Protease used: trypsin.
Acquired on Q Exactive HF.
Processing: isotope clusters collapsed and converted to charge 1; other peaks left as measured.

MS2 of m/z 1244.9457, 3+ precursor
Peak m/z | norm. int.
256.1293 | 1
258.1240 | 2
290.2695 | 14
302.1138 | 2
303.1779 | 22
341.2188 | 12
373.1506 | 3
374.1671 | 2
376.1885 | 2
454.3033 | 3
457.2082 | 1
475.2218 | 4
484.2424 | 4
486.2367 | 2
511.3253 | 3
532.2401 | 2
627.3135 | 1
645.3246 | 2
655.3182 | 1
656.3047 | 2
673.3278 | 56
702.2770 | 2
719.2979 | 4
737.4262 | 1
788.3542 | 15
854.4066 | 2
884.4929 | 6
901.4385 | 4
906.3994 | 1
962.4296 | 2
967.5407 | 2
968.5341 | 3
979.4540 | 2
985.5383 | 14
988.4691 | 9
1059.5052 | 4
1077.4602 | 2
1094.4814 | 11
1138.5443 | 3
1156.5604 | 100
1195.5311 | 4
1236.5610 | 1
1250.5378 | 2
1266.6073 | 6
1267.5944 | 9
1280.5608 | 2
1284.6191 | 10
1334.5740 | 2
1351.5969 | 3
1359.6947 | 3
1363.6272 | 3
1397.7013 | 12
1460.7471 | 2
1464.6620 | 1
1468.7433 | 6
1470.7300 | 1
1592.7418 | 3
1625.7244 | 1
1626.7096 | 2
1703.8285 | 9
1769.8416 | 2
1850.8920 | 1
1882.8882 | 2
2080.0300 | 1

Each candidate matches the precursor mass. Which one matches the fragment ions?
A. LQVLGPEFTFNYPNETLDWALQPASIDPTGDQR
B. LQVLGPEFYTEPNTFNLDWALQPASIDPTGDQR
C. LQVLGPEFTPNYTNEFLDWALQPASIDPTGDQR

C (LQVLGPEFTPNYTNEFLDWALQPASIDPTGDQR).

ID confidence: 99%
Matched peaks: int PAS at 256.13 | int WA at 258.12 | int DW at 302.11 | y2 at 303.18 | b3 at 341.22 | int DWA at 373.15 | int FLD at 376.19 | b4 at 454.30 | y4 at 475.22 | int PASID at 484.24 | int LDWA at 486.24 | b5 at 511.33 | y6-H2O at 655.32 | y6-NH3 at 656.30 | y6 at 673.33 | int PNYTNE at 719.30 | b7 at 737.43 | y7 at 788.35 | b8 at 884.49 | y8 at 901.44 | b9 at 985.54 | y9 at 988.47 | y10 at 1059.51 | y11-H2O at 1138.54 | y11 at 1156.56 | y12-H2O at 1266.61 | y12-NH3 at 1267.59 | y12 at 1284.62 | b12 at 1359.69 | y13 at 1397.70 | b13 at 1460.75 | y14 at 1468.74 | b15 at 1703.83 | y16 at 1769.84 | b16 at 1850.89